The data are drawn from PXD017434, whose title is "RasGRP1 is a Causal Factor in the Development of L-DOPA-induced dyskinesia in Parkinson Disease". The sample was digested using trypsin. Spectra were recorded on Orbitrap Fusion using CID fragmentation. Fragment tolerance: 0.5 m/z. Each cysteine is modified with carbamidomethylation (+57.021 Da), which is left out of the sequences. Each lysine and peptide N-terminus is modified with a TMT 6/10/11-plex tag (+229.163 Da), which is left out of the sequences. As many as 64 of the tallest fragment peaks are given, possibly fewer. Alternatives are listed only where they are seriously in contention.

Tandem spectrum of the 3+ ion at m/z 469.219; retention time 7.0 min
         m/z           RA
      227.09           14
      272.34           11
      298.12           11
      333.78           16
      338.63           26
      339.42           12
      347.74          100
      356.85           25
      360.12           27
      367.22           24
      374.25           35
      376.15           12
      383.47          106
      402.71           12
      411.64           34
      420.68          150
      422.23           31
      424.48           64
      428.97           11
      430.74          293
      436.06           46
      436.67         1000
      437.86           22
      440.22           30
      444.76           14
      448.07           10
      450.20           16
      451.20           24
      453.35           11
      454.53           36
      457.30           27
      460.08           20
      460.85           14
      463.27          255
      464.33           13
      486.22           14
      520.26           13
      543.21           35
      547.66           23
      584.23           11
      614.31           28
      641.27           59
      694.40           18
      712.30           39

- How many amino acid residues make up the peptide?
  11 amino acid residues.

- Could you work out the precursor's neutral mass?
  1404.635 Da, where the mass equals 3 times (m/z − 1.00728).

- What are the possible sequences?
  #1 HTPEAGGS[Phospho]GQR - almost certain

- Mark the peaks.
  347.74 b4(2+) or y7-H2O(2+), 356.85 y7(2+), 360.12 y3, 367.22 b1, 383.47 b5(2+), 411.64 b6(2+), 420.68 y9-H3PO4(2+), 436.67 prec-H3PO4(3+), 463.27 prec-H2O(3+), 614.31 y7-H3PO4, 641.27 y6, 712.30 y7

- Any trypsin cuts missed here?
  The peptide contains none.

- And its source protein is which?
  A-kinase anchor protein 5 (Akap5, D3YVF0), residues 61 to 71.

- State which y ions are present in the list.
  y3, y6 and y7.

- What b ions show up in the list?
  b1, b5 and b6.